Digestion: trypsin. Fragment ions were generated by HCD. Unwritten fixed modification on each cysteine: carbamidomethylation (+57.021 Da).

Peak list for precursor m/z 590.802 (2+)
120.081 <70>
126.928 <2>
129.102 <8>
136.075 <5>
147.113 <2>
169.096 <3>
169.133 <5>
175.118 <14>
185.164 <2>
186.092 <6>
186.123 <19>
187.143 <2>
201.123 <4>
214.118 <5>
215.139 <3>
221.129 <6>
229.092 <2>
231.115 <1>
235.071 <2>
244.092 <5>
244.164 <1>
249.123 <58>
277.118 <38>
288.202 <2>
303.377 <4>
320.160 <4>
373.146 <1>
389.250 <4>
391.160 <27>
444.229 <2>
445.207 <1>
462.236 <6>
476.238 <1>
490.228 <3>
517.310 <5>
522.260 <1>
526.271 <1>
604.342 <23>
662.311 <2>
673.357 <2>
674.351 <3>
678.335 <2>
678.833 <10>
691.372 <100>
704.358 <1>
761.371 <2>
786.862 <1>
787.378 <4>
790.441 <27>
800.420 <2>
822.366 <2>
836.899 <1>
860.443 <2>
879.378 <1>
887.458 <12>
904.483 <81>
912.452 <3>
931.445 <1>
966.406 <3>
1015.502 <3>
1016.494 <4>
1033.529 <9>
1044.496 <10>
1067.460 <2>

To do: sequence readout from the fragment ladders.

The precursor ion at m/z 590.802 carries charge 2+, so its neutral mass is 1179.589 Da.

y series, reading in from the C-terminus, initial value water plus a proton (19.018):
y1 175.118: +156.100 = R
y2 288.202: +113.084 = L/I
y3 389.250: +101.048 = T
y4 517.310: +128.060 = Q
y5 604.342: +87.032 = S
y6 691.372: +87.030 = S
y7 790.441: +99.069 = V
y8 904.483: +114.042 = N
y9 1033.529: +129.046 = E
The last y ion falls 147.07 short of MH+, which corresponds to F

Here is the b series, read from the N-terminus and starting from a proton (1.007):
b2 277.118: +276.111 = a gap, perhaps E + F
b3 391.160: +114.042 = N
b4 490.228: +99.068 = V

The assignment is FENVSSQTLR, and calculation gives its mass as 1179.588 Da. The ladders do not distinguish L from I.

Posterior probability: 0.99
Peak annotations:
mz,ion
120.081,Imm-F
175.118,y(1)
186.123,int. NV-CO
187.143,int. TL-CO
214.118,int. NV
215.139,int. TL
244.092,int. EN
249.123,a(2)
277.118,b(2)
288.202,y(2)
373.146,b(3)-H2O
389.250,y(3)
391.160,b(3)
444.229,y(8)-NH3++
462.236,a(4)
490.228,b(4)
517.310,y(4)
604.342,y(5)
673.357,y(6)-H2O
674.351,y(6)-NH3
691.372,y(6)
790.441,y(7)
887.458,y(8)-NH3
904.483,y(8)
1016.494,y(9)-NH3
1033.529,y(9)